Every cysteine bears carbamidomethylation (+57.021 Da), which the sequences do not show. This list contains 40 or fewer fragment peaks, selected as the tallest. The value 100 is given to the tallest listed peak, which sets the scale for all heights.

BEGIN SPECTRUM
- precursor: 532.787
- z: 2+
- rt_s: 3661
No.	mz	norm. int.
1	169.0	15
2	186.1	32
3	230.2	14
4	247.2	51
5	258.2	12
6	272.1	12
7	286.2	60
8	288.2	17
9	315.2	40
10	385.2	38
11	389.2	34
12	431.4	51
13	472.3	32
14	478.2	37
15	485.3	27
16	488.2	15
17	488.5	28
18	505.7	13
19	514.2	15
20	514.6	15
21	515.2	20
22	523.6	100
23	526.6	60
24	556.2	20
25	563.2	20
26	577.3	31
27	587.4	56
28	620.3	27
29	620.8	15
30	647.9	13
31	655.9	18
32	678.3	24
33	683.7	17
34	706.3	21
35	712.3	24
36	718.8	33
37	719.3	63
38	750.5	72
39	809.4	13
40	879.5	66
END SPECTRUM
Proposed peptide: NAEYVVTLR
Certainty: 99%
Monoisotopic mass: 1063.5662 Da
Matched intensity: 39%
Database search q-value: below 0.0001
Source protein: EF-hand domain-containing protein (AB1Y20_010388, A0AB34IRC2)
Protein's organism: Prymnesium parvum
Order not fixed by the main ion series: N1-A2, L8-R9
Assignments: 288.2 (y2+); 389.2 (y3+); 587.4 (y5+); 750.5 (y6+); 879.5 (y7+); 186.1 (b2+); 315.2 (b3+); 478.2 (b4+); 577.3 (b5+); 169.0 (b2-NH3+); 523.6 (precursor-H2O++)

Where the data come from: The sample was prepared from Prymnesium parvum. Experimental condition: strain: 12B1; material: lyophilized cell pellet; extract: tryptic peptides (urea/SDS lysate). Enzymatic digestion was performed using trypsin. Fragmentation: CID; instrument: Orbitrap Fusion. Fragment tolerance: 0.5 m/z.